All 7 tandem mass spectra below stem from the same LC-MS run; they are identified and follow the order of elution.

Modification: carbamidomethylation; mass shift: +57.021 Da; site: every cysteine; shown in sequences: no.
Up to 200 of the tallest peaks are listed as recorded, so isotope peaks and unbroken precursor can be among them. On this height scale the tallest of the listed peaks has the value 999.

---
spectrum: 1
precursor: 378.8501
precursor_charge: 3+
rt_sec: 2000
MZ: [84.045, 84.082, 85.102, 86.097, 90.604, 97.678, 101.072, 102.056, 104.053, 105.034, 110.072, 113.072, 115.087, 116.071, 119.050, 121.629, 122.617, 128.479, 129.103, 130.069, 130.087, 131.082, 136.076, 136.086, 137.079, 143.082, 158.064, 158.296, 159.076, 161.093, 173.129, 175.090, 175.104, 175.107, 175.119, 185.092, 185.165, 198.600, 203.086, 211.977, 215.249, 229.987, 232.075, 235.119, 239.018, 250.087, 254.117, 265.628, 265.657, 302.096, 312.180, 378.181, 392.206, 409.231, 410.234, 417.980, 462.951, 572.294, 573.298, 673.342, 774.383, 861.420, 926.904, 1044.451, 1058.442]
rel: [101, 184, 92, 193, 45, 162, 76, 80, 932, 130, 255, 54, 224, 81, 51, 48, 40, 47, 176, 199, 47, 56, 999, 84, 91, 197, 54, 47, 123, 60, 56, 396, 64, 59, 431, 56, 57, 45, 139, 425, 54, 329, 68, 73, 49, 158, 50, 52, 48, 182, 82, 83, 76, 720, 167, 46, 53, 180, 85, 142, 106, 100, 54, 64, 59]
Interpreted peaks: 175.119 -> y1 +R, 312.180 -> y2 +H, 409.231 -> y3 +P, 572.294 -> y4 +Y, 673.342 -> y5 +T, 774.383 -> y6 +T, 861.420 -> y7 +S, 203.086 -> b2 +MA, 392.206 -> y3-17, 175.090 -> a2, 115.087 -> int(AA-28), 131.082 -> int(AS-28), 143.082 -> int(AA), 159.076 -> int(AS), 235.119 -> int(PH), 104.053 -> immonium M, 110.072 -> immonium H, 136.076 -> immonium Y, 137.079 -> immonium Y iso1, 410.234 -> y3 iso1, 573.298 -> y4 iso1
Top candidate: MAASTTYPHR - 99%

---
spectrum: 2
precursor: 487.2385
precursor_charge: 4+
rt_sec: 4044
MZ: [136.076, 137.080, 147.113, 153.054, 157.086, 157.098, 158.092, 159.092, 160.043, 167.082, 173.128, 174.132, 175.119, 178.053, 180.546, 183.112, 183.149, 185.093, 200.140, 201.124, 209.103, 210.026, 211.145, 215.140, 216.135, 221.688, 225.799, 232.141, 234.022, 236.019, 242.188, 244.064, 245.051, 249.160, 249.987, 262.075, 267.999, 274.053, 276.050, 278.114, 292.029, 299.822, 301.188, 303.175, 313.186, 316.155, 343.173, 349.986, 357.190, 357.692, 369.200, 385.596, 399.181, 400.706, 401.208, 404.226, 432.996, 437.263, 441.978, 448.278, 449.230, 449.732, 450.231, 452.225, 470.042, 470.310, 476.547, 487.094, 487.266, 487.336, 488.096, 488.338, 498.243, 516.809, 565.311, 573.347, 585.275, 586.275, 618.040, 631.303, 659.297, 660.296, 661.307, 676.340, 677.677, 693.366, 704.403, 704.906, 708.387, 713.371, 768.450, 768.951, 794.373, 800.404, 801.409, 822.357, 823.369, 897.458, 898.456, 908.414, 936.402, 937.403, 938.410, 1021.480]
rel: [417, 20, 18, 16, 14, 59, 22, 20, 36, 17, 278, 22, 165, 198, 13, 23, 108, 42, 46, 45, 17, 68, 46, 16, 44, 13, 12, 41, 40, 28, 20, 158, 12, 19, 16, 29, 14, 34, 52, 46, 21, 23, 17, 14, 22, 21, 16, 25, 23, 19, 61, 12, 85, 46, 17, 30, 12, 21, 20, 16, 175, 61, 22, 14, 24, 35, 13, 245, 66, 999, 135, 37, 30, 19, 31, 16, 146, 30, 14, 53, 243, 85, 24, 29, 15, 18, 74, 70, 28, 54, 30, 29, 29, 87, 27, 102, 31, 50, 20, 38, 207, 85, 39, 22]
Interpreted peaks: 175.119 -> y1 +R, 232.141 -> y2 +G, 369.200 -> y3 +H, 498.243 -> y4 +E, 585.275 -> y5 +S, 713.371 -> y6 +K, 357.190 -> y6(2+), 800.404 -> y7 +S, 400.706 -> y7(2+), 897.458 -> y8 +P, 449.230 -> y8(2+), 299.822 -> y8(3+), 399.181 -> b3 +(pyro)-QMR, 659.297 -> b5 +PY, 822.357 -> b6 +Y, 936.402 -> b7 +N, 158.092 -> y1-17, 631.303 -> a5, 908.414 -> a7, 157.098 -> int(PS-28), 167.082 -> int(PS-18), 183.149 -> int(LP-28), 185.093 -> int(PS), 211.145 -> int(LP), 216.135 -> int(SK), 278.114 -> int(YN), 313.186 -> int(PSK), 136.076 -> immonium Y, 137.080 -> immonium Y iso1, 357.692 -> y6(2+) iso1, 401.208 -> y7(2+) iso1, 449.732 -> y8(2+) iso1, 450.231 -> y8(2+) iso2, 586.275 -> y5 iso1, 660.296 -> b5 iso1, 801.409 -> y7 iso1, 898.456 -> y8 iso1, 937.403 -> b7 iso1, 938.410 -> b7 iso2
Top candidate: (pyro)-QMRPYYNLPSKSEHGR - 99%

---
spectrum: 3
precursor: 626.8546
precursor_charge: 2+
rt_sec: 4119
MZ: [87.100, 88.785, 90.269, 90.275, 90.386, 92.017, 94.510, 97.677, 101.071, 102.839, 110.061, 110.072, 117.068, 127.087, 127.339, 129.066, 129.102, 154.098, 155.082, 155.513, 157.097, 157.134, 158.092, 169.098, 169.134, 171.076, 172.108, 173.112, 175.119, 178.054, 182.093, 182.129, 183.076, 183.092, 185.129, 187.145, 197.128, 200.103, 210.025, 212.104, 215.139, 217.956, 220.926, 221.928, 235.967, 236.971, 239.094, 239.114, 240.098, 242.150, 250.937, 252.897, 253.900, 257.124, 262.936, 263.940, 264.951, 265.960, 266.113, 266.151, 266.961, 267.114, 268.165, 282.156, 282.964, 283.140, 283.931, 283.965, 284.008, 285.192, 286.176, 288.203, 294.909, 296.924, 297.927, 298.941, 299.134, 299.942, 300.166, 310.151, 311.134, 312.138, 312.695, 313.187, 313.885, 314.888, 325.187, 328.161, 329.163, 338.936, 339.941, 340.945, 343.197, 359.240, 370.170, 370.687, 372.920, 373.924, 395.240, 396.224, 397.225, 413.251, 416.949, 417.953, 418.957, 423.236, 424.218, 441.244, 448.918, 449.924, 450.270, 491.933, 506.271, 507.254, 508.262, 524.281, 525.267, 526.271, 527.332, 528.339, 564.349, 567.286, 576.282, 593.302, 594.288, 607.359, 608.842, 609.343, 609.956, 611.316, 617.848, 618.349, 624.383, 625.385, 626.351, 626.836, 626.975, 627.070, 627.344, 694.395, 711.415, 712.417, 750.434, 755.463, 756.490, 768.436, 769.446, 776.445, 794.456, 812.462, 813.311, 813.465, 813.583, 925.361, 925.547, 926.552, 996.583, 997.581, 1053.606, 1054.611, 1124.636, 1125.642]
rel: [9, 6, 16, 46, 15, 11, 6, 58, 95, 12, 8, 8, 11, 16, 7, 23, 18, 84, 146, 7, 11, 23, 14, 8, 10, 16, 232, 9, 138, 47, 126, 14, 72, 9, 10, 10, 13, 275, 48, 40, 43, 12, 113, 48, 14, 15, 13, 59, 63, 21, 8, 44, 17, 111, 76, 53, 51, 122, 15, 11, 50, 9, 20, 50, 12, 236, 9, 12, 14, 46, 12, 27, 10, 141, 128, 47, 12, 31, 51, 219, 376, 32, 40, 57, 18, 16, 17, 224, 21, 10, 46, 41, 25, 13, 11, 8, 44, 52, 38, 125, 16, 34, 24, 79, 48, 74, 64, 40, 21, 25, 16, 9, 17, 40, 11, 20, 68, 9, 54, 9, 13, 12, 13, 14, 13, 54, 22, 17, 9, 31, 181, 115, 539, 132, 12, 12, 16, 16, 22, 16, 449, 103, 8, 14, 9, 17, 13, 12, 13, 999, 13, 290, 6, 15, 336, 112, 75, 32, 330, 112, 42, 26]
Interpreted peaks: 175.119 -> y1 +R, 288.203 -> y2 +L, 359.240 -> y3 +A, 527.332 -> y5 +PA, 624.383 -> y6 +P, 312.695 -> y6(2+), 711.415 -> y7 +S, 812.462 -> y8 +T, 925.547 -> y9 +I, 996.583 -> y10 +A, 1053.606 -> y11 +G, 1124.636 -> y12 +A, 200.103 -> b2 +QA, 257.124 -> b3 +G, 328.161 -> b4 +A, 441.244 -> b5 +I, 158.092 -> y1-17, 413.251 -> y4-17, 607.359 -> y6-17, 794.456 -> y8-18, 182.093 -> b2-18, 183.076 -> b2-17, 239.114 -> b3-18, 240.098 -> b3-17, 310.151 -> b4-18, 311.134 -> b4-17, 423.236 -> b5-18, 424.218 -> b5-17, 524.281 -> b6-18, 525.267 -> b6-17, 611.316 -> b7-18, 101.071 -> a1, 172.108 -> a2, 300.166 -> a4, 617.848 -> prec-18(2+), 129.066 -> int(AG), 157.134 -> int(AI-28), 169.098 -> int(PA), 185.129 -> int(AI), 187.145 -> int(IT-28), 197.128 -> int(IT-18), 215.139 -> int(IT), 242.150 -> int(GAI), 266.151 -> int(PPA), 268.165 -> int(AIT-18), 286.176 -> int(AIT), 313.187 -> int(AGAI), 343.197 -> int(GAIT), 450.270 -> int(PPAAL), 173.112 -> a2 iso1, 312.138 -> b4-17 iso1, 329.163 -> b4 iso1, 526.271 -> b6-17 iso1, 528.339 -> y5 iso1, 618.349 -> prec-18(2+) iso1, 625.385 -> y6 iso1, 712.417 -> y7 iso1, 813.465 -> y8 iso1, 926.552 -> y9 iso1, 997.581 -> y10 iso1, 1054.611 -> y11 iso1, 1125.642 -> y12 iso1
Top candidate: QAGAITSPPAALR - 99%

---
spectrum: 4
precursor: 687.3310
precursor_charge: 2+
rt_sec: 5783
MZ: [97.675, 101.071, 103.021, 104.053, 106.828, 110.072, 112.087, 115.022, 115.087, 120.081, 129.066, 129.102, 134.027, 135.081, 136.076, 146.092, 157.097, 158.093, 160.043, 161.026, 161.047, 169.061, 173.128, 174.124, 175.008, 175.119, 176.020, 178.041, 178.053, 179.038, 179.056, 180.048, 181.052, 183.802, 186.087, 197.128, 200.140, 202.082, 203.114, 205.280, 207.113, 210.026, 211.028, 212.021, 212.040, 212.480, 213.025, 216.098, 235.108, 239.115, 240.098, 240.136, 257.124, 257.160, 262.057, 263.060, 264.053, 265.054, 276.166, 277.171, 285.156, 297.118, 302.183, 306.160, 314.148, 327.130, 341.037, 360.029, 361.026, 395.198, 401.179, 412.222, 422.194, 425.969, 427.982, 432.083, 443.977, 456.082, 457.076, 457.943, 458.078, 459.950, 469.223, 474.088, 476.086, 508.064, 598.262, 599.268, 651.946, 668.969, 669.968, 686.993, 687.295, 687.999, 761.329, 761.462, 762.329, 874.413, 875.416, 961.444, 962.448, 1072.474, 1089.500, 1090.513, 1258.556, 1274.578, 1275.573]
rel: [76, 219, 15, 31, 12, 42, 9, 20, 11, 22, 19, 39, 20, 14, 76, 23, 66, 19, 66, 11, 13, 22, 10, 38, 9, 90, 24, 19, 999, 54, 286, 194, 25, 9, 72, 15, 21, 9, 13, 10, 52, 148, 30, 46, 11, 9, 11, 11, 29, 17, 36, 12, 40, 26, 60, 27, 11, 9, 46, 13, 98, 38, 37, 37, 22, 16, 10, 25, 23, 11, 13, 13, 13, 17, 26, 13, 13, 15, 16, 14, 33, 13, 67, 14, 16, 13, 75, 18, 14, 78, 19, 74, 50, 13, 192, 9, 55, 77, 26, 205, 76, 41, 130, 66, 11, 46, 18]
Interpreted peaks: 175.119 -> y1 +R, 306.160 -> y2 +M, 469.223 -> y3 +Y, 598.262 -> y4 +E, 761.329 -> y5 +Y, 874.413 -> y6 +L, 961.444 -> y7 +S, 1089.500 -> y8 +Q, 1274.578 -> y10 +GQ, 157.097 -> b2 +VG, 285.156 -> b3 +Q, 158.093 -> y1-17, 1072.474 -> y8-17, 129.102 -> a2, 257.160 -> a3, 314.148 -> int(GQQ), 401.179 -> int(GQQS), 101.071 -> immonium Q, 104.053 -> immonium M, 112.087 -> immonium R-17, 136.076 -> immonium Y, 599.268 -> y4 iso1, 762.329 -> y5 iso1, 875.416 -> y6 iso1, 962.448 -> y7 iso1, 1090.513 -> y8 iso1, 1275.573 -> y10 iso1
Top candidate: VGQQSLYEYMR - 99%

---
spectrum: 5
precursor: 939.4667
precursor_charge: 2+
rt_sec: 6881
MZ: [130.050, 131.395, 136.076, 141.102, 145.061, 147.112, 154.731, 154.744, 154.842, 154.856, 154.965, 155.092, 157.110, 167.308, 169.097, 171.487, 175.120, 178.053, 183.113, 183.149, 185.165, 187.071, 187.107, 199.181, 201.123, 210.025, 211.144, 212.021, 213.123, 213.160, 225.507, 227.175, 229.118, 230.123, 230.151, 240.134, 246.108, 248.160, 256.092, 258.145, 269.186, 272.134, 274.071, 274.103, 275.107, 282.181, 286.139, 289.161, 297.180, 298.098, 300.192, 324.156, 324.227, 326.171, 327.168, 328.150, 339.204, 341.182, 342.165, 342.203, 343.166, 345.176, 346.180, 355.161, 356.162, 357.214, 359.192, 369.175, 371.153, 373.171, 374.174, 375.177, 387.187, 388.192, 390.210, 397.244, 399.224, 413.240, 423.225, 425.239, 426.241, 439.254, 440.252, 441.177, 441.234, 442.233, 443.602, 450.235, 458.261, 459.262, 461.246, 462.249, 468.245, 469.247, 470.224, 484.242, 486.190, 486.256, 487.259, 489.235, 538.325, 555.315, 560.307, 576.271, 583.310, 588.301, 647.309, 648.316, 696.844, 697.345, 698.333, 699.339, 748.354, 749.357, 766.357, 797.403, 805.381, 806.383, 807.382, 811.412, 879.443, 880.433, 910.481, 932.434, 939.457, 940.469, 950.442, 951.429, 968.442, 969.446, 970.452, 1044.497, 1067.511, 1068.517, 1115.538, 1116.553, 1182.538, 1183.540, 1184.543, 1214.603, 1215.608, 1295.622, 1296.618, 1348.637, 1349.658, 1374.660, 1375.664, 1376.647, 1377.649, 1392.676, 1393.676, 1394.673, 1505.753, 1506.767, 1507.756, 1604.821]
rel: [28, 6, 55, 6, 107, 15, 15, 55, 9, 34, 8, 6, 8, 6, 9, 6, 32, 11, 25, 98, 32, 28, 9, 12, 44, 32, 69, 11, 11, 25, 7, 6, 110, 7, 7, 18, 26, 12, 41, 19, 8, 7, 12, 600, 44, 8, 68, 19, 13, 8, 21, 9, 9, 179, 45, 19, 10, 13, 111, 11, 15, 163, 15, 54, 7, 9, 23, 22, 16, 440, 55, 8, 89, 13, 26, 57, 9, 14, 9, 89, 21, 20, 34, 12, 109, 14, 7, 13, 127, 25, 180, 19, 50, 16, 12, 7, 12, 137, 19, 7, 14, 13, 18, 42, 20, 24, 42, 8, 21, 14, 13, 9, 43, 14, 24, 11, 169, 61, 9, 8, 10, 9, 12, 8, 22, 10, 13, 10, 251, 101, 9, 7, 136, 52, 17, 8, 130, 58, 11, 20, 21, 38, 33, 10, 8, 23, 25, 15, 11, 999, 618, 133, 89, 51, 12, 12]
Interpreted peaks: 175.120 -> y1 +R, 289.161 -> y2 +N, 390.210 -> y3 +T, 461.246 -> y4 +A, 576.271 -> y5 +D, 647.309 -> y6 +A, 748.354 -> y7 +T, 805.381 -> y8 +G, 968.442 -> y9 +Y, 1067.511 -> y10 +V, 1182.538 -> y11 +D, 1295.622 -> y12 +L, 1392.676 -> y13 +P, 696.844 -> y13(2+), 1505.753 -> y14 +L, 1604.821 -> y15 +V, 145.061 -> b2 +SG, 274.103 -> b3 +E, 373.171 -> b4 +V, 486.256 -> b5 +L, 583.310 -> b6 +P, 811.412 -> b8 +LD, 910.481 -> b9 +V, 157.110 -> y1-18, 272.134 -> y2-17, 950.442 -> y9-18, 951.429 -> y9-17, 1374.660 -> y13-18, 1375.664 -> y13-17, 256.092 -> b3-18, 355.161 -> b4-18, 468.245 -> b5-18, 246.108 -> a3, 345.176 -> a4, 458.261 -> a5, 555.315 -> a6, 183.149 -> int(LP-28), 185.165 -> int(VL-28), 187.071 -> int(GE), 201.123 -> int(EV-28), 211.144 -> int(LP), 213.160 -> int(VL), 229.118 -> int(EV), 286.139 -> int(GEV), 324.227 -> int(LPL), 326.171 -> int(PLD), 342.203 -> int(EVL), 399.224 -> int(GEVL), 425.239 -> int(PLDV), 439.254 -> int(EVLP), 588.301 -> int(PLDVY), 136.076 -> immonium Y, 230.123 -> int(EV) iso1, 275.107 -> b3 iso1, 346.180 -> a4 iso1, 356.162 -> b4-18 iso1, 374.174 -> b4 iso1, 375.177 -> b4 iso2, 426.241 -> int(PLDV) iso1, 459.262 -> a5 iso1, 462.249 -> y4 iso1, 469.247 -> b5-18 iso1, 487.259 -> b5 iso1, 648.316 -> y6 iso1, 697.345 -> y13(2+) iso1, 749.357 -> y7 iso1, 806.383 -> y8 iso1, 807.382 -> y8 iso2, 969.446 -> y9 iso1, 970.452 -> y9 iso2, 1068.517 -> y10 iso1, 1183.540 -> y11 iso1, 1184.543 -> y11 iso2, 1296.618 -> y12 iso1, 1393.676 -> y13 iso1, 1394.673 -> y13 iso2, 1506.767 -> y14 iso1
Top candidate: SGEVLPLDVYGTADATNR - 99%

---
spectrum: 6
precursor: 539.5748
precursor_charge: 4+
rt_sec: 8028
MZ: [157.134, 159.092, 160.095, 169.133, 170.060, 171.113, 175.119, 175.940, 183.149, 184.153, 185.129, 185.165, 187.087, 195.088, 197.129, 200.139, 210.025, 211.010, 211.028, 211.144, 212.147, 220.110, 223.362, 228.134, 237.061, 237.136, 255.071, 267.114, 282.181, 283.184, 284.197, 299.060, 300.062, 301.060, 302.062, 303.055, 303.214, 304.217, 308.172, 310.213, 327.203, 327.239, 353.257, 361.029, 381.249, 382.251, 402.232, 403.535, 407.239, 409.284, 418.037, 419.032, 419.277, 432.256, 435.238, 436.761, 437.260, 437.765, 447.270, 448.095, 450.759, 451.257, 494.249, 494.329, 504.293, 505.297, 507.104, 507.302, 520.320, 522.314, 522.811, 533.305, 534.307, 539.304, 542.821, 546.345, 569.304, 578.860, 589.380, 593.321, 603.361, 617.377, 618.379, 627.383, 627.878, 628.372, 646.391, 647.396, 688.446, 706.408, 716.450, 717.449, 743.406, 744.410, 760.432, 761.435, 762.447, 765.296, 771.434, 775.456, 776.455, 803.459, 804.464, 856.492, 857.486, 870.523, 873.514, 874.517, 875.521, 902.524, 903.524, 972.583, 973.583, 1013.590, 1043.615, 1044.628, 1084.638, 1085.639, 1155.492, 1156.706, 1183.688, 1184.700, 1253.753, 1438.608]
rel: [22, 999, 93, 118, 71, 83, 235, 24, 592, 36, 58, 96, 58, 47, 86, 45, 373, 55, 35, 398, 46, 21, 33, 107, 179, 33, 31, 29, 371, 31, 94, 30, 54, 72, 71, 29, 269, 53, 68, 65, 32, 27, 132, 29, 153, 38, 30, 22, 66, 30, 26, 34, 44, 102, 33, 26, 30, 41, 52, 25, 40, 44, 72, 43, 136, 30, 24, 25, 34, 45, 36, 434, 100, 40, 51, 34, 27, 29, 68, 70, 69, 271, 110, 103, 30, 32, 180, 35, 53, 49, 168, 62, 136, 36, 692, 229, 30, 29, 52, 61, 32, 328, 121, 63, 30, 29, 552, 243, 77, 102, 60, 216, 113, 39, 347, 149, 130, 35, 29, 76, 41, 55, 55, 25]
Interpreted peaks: 175.119 -> y1 +R, 303.214 -> y2 +K, 432.256 -> y3 +E, 533.305 -> y4 +T, 646.391 -> y5 +I, 760.432 -> y6 +N, 873.514 -> y7 +I, 437.260 -> y7(2+), 972.583 -> y8 +V, 1043.615 -> y9 +A, 522.314 -> y9(2+), 1156.706 -> y10 +L, 578.860 -> y10(2+), 1253.753 -> y11 +P, 627.383 -> y11(2+), 197.129 -> b2 +VP, 310.213 -> b3 +L, 409.284 -> b4 +V, 546.345 -> b5 +H, 603.361 -> b6 +G, 716.450 -> b7 +L, 902.524 -> b8 +W, 1183.688 -> b11 +PLA, 628.372 -> y5-18, 743.406 -> y6-17, 856.492 -> y7-17, 169.133 -> a2, 157.134 -> int(LA-28), 171.113 -> int(GL), 183.149 -> int(PL-28), 185.129 -> int(LA), 195.088 -> int(HG), 200.139 -> int(IN-28), 211.144 -> int(PL), 228.134 -> int(IN), 237.136 -> int(VH), 282.181 -> int(PLA), 284.197 -> int(LAV), 308.172 -> int(HGL), 327.203 -> int(VIN), 381.249 -> int(PLAV), 407.239 -> int(LVHG), 447.270 -> int(PLVH), 494.249 -> int(HGLW), 504.293 -> int(PLVHG), 617.377 -> int(PLVHGL), 159.092 -> immonium W, 160.095 -> immonium W iso1, 184.153 -> int(PL-28) iso1, 212.147 -> int(PL) iso1, 283.184 -> int(PLA) iso1, 304.217 -> y2 iso1, 382.251 -> int(PLAV) iso1, 505.297 -> int(PLVHG) iso1, 522.811 -> y9(2+) iso1, 534.307 -> y4 iso1, 618.379 -> int(PLVHGL) iso1, 647.396 -> y5 iso1, 717.449 -> b7 iso1, 744.410 -> y6-17 iso1, 761.435 -> y6 iso1, 874.517 -> y7 iso1, 875.521 -> y7 iso2, 903.524 -> b8 iso1, 973.583 -> y8 iso1, 1184.700 -> b11 iso1
Top candidate: VPLVHGLWPLAVINITEKR - 99%

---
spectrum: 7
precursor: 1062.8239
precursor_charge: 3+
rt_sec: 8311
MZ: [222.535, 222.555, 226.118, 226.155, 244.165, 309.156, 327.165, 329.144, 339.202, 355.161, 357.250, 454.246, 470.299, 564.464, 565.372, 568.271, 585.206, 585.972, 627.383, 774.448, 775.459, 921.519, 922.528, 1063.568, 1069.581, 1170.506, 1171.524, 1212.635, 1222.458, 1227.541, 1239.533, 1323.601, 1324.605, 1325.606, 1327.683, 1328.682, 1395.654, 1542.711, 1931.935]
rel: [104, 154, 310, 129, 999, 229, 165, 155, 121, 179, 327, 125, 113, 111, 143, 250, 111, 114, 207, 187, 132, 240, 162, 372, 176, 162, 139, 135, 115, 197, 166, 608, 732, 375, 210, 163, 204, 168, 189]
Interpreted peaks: 244.165 -> y2 +PK, 357.250 -> y3 +L, 627.383 -> y6 +GNV, 774.448 -> y7 +F, 921.519 -> y8 +F, 1212.635 -> y11 +GSF, 1327.683 -> y12 +D, 329.144 -> b4, 568.271 -> b7 +PAA, 1170.506 -> b13, 226.155 -> y2-18, 309.156 -> int(PQT-18), 327.165 -> int(PQT), 355.161 -> int(GAEP), 922.528 -> y8 iso1, 1328.682 -> y12 iso1
Top candidate: AGAEPAADDDTGVSPQTFEDGSFFFGNVLPK - 90%

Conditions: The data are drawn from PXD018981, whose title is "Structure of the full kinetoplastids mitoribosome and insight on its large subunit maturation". The study's record names Leishmania tarentolae and Trypanosoma cruzi cruzi. The digesting enzyme was trypsin. Instrument: Q Exactive (fragmentation by HCD).